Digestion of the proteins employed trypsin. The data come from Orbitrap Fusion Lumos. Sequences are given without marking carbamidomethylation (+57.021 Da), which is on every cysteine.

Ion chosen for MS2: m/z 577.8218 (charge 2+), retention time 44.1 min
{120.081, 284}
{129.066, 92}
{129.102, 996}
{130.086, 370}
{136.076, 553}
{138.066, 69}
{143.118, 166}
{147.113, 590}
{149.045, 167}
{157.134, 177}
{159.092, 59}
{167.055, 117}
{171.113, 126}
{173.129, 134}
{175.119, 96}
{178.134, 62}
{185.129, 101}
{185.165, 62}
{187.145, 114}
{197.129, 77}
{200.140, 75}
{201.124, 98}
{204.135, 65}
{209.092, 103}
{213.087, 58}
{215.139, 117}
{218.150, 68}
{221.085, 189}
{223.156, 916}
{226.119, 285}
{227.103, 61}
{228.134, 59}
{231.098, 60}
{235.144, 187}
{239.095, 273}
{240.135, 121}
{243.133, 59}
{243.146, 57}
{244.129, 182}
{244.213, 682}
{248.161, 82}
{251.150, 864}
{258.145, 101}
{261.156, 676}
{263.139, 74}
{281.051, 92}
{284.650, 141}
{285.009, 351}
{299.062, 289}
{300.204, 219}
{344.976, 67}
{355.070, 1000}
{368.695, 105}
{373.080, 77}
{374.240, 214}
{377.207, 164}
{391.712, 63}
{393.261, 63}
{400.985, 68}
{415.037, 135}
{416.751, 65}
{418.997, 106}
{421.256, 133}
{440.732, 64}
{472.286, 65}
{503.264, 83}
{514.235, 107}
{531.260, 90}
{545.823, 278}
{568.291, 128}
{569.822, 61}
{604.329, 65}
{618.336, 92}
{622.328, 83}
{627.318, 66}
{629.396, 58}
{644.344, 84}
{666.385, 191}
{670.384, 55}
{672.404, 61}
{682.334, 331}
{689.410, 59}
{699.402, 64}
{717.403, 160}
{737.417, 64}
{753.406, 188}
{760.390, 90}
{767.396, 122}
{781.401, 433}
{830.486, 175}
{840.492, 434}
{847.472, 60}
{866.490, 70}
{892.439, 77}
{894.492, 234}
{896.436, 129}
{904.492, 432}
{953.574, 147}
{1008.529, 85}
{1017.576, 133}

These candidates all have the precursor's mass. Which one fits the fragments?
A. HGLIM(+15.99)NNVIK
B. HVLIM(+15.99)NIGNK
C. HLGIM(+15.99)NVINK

C

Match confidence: confident, 99%
Ions assigned:
ion	m/z
y1	147.113
y2	261.156
y3	374.240
y7	847.472
y8	904.492
y9	1017.576
b2	251.150
b4	421.256
b5	568.291
b5++	284.650
b6	682.334
b7	781.401
b8	894.492
b9	1008.529
y1-H2O	129.102
y1-NH3	130.086
y2-H2O	243.146
y2-NH3	244.129
y6-CH4SO	670.384
y8-CH4SO	840.492
y9-CH4SO	953.574
b6-CH4SO	618.336
b7-CH4SO	717.403
b8-CH4SO	830.486
a2	223.156
a4	393.261
a7	753.406
a8	866.490
precursor-CH4SO++	545.823